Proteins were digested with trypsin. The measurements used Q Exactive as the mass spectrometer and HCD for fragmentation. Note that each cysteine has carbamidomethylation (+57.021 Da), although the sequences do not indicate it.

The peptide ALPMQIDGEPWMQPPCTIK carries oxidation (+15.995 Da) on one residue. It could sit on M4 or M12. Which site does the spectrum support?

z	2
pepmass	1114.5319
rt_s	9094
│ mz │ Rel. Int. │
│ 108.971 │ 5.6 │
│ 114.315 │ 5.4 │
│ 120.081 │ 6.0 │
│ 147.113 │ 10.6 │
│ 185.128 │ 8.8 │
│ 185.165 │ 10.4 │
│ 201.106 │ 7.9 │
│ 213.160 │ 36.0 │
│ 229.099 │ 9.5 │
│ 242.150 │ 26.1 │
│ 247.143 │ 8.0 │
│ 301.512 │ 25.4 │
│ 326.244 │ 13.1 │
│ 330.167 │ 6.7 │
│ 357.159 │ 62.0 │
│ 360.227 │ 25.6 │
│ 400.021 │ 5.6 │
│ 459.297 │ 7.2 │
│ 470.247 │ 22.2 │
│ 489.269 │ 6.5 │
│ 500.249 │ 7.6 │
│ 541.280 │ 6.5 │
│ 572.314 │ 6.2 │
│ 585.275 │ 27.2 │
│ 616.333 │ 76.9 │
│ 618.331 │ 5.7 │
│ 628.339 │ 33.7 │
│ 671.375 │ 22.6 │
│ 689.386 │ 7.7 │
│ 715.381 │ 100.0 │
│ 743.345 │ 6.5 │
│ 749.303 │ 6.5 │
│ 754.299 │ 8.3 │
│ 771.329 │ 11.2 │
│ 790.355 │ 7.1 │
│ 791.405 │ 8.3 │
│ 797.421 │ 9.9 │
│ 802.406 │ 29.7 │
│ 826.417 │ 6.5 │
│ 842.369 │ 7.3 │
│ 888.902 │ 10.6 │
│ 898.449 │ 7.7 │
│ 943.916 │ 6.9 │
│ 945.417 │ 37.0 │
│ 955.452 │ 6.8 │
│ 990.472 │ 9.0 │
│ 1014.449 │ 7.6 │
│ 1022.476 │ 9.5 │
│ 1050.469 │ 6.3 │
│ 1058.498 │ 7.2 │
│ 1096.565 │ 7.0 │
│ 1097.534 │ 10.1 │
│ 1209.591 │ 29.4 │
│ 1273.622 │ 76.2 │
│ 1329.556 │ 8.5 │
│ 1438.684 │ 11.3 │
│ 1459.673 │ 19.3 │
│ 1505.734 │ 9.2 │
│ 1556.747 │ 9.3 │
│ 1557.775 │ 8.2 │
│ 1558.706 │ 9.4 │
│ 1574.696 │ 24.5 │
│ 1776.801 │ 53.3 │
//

It is M12, and not M4, that fits y10 at 1273.622, y12 at 1459.673 and y13 at 1574.696. The residue carrying it is M12: ALPMQIDGEPWM[Oxidation]QPPCTIK.

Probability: 0.99
Peaks accounted for: 147.113 (y1); 618.331 (y5); 715.381 (y6); 990.472 (y8); 1273.622 (y10); 1459.673 (y12); 1574.696 (y13); 1022.476 (y17²⁺); 185.128 (b2); 541.280 (b5); 826.417 (b8); 955.452 (b9); 357.159 (int PMQ)